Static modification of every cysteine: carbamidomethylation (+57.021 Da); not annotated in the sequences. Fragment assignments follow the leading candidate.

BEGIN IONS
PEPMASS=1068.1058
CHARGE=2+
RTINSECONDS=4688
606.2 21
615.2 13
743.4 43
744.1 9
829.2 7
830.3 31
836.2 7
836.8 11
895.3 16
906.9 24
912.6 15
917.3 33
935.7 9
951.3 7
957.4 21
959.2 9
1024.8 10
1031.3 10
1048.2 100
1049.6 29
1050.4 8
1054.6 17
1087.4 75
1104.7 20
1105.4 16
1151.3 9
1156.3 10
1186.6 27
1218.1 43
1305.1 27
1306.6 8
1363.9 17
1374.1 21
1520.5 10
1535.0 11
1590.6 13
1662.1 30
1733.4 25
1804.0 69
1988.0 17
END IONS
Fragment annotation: y7 = 615.2, y9 = 743.4, y10 = 830.3, b8 = 836.2, y11 = 917.3, b10-NH3 = 1031.3, y13 = 1087.4, y14 = 1186.6
Interpretation: (-17.03)-QLALQEGLLVGISSGAAAAAAIK
Match confidence: probable
Chemical formula: C95H163N25O30; Calculated monoisotopic mass: 2134.1998 Da; Cleavages seen: 7 of 22; Source protein: Cysteine synthase (Os01g0978100, B9EX17); Position in protein: 329-351; Protein's organism: Oryza sativa; Order taken from the database: Q1-L8, G11-I12, G15-A16, A17-K23

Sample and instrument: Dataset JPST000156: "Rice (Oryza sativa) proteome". Species: Oryza sativa. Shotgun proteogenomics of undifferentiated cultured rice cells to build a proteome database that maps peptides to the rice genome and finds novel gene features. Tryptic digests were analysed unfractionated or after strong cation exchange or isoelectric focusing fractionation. Tryptic digests of cultured rice cell proteins, optionally fractionated by SCX or IEF; nanoLC-MS/MS on an LTQ Orbitrap hybrid ion trap-orbitrap. Sample conditions: material: undifferentiated cultured cells; extract: tryptic digest; fraction: SCX flow-through. Peptides were produced with trypsin as the protease. Fragmentation by CID; spectra measured on LTQ Orbitrap. MS2 resolution: low (0.5 m/z tolerance).